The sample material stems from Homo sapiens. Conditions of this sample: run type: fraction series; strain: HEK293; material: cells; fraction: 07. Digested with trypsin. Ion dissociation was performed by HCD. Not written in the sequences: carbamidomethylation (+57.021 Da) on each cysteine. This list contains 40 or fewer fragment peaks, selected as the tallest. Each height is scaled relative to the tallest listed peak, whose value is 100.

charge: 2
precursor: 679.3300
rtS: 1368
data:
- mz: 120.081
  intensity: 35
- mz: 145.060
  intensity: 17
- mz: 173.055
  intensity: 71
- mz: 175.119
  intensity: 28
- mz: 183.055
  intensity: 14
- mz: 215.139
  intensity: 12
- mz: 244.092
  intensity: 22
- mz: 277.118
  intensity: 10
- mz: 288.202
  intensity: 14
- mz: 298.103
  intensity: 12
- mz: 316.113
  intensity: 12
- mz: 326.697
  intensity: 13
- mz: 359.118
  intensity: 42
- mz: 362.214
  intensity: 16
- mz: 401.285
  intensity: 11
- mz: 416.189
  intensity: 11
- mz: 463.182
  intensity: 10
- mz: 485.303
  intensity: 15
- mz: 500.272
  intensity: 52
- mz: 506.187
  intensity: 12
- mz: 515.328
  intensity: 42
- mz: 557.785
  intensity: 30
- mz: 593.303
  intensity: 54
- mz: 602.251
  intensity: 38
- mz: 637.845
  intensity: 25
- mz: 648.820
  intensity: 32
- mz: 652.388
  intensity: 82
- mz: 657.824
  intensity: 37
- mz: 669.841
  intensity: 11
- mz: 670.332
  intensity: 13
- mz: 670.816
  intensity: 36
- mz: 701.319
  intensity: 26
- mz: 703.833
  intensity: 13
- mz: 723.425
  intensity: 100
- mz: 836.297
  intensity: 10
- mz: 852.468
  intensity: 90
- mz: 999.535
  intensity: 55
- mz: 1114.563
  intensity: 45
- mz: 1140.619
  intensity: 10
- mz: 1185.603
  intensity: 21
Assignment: (carb)-Q(deam)ADFEAHNILR
How sure: 0.99
Modified residues: carbamylation on the N-terminus and deamidation on Q1
Matched intensity: 76%
Stretches of unproven order: none
Peak identities: 175.119 y1+; 288.202 y2+; 401.285 y3+; 515.328 y4+; 652.388 y5+; 326.697 y5++; 723.425 y6+; 362.214 y6++; 852.468 y7+; 999.535 y8+; 500.272 y8++; 1114.563 y9+; 557.785 y9++; 1185.603 y10+; 593.303 y10++; 173.055 b1+; 244.092 b2+; 359.118 b3+; 506.187 b4+; 145.060 a1+; 670.816 p-NH3++; 277.118 int FE; 463.182 int ADFE; 120.081 immonium F